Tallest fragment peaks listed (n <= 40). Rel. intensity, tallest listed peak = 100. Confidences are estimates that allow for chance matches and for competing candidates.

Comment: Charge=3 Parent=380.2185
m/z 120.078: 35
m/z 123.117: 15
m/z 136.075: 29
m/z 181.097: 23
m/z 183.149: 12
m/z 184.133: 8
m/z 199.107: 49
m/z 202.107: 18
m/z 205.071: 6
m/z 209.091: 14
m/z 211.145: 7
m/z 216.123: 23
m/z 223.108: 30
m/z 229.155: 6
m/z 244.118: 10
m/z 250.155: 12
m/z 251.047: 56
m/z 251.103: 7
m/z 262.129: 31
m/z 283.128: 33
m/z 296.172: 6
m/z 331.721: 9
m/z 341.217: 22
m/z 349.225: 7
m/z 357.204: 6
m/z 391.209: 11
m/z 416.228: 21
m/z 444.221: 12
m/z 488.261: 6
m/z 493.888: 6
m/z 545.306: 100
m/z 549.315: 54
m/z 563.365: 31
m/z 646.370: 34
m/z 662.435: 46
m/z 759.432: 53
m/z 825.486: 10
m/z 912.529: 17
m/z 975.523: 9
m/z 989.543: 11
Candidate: EPSYVIRKF (prob. 90%)
Precursor mass error: +13.5 ppm
Intensity explained: 22%
Bond coverage: 3 of 8
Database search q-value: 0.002
Protein: Vacuolar protein sorting-associated protein 11 homolog (VPS11, Q9H270)
Position in protein: 419-427
Neutral mass: 1137.634 Da
Order not shown by the fragments: E1-P2, S3-Y4, I6-F9
Interpreted peaks: y4+ (563.365), y5+ (662.435), y5++ (331.721), y7+ (912.529), b2-H2O+ (209.091), a2+ (199.107), Y immonium (136.075)

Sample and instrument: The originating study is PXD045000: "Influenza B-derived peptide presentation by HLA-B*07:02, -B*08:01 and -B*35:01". The material is from Homo sapiens. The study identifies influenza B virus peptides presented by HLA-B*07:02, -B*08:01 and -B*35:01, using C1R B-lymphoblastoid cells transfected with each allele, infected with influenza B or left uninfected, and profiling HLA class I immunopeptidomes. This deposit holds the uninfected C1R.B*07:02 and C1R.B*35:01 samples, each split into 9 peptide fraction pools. Sample details: strain: C1R.B*35:01; material: B-lymphoblastoid cells; genotype: transfected with HLA-B*35:01; treatment: uninfected; extract: HLA class I peptides immunopurified with W6/32 antibody; fraction: pool 8. The analysis was done without digesting the sample with a protease. What were the spectra measured on? Q Exactive.